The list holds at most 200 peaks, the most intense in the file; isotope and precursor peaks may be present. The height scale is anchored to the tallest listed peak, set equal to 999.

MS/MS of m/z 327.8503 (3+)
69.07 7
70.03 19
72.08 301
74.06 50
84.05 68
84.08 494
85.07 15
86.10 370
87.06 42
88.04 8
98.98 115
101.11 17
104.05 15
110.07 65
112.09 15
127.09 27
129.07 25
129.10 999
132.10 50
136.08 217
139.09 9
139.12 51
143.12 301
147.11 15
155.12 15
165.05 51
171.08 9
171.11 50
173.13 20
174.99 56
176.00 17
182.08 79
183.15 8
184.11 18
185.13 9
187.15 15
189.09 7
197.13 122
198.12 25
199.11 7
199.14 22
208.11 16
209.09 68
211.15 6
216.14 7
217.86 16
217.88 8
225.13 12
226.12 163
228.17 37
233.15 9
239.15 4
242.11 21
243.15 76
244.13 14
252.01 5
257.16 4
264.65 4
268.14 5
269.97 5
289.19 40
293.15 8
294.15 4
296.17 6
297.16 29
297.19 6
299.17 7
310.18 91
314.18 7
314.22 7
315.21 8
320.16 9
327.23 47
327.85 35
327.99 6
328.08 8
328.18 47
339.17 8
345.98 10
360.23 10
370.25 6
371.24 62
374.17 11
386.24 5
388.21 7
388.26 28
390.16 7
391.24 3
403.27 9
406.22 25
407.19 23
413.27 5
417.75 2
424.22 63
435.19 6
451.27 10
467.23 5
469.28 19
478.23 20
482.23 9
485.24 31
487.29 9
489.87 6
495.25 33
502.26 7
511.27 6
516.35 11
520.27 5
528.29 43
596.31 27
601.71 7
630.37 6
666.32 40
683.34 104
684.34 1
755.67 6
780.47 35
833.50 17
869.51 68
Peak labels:
V immonium	72.08
T immonium	74.06
K-NH3 immonium	84.08
N immonium	87.06
K immonium	101.11
Y immonium	136.08
a(2)+	143.12
b(2)+	171.11
y(1)+	182.08
y(2)-NH3+	293.15
int. VKS-H2O	297.19
y(2)+	310.18
int. ANK	314.18
int. VKS	315.21
parent+++	327.85
int. STAN	374.17
b(4)+	386.24
y(7)++	406.22
y(3)-NH3+	407.19
y(3)+	424.22
b(5)-H2O+	469.28
y(4)-NH3+	478.23
b(5)+	487.29
y(4)+	495.25
y(5)+	596.31
y(6)-NH3+	666.32
y(6)+	683.34
y(6)+ isotope	684.34
Assignment: AVKSTANKY, near certain
Modified residues: none
Theoretical neutral mass: 980.5291 Da
Precursor error: -0.0 ppm
Explained intensity: 38%
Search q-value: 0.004
From protein: Hepatoma-derived growth factor (HDGF, P51858)
Position in protein: 37-45
Observed mass: 980.529 Da
Residues whose order the peaks leave open: A1-V2

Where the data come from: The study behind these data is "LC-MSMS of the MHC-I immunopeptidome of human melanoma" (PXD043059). Biological source: Homo sapiens. Prep note: protease digestion skipped. Acquisition instrument: orbitrap.